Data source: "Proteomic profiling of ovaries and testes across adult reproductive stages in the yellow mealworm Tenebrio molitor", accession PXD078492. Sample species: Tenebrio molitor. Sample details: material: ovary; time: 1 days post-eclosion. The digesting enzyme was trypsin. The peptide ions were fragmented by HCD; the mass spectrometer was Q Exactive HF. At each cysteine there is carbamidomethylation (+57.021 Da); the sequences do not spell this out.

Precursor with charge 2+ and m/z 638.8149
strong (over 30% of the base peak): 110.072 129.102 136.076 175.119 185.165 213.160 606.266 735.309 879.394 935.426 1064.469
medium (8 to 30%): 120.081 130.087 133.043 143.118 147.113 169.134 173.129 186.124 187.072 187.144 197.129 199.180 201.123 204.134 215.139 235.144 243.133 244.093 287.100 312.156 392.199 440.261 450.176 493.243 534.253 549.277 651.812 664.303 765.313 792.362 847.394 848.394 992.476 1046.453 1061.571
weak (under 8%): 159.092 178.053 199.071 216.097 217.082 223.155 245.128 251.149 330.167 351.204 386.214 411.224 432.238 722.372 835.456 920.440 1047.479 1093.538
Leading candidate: LVESLEGVCDR
Confidence: firm, 99%
Mods: only the fixed ones
Calculated monoisotopic mass: 1275.6129 Da
Explained intensity: 36%
Backbone bonds with an ion: 7 of 10
Protein match: Rap-GAP domain-containing protein (GEV33_002713, A0A8J6HTR9)
Protein positions: 1800-1810
Species: Tenebrio molitor
Precursor neutral mass: 1275.615 Da
Peak identities:
133.043  imm(C(cam))
175.119  y1
185.165  a2
213.160  b2
312.156  ESL-H2O internal
330.167  ESL internal
411.224  b4-H2O
450.176  y3
606.266  y5
735.309  y6
848.394  y7
935.426  y8
1046.453  y9-H2O
1064.469  y9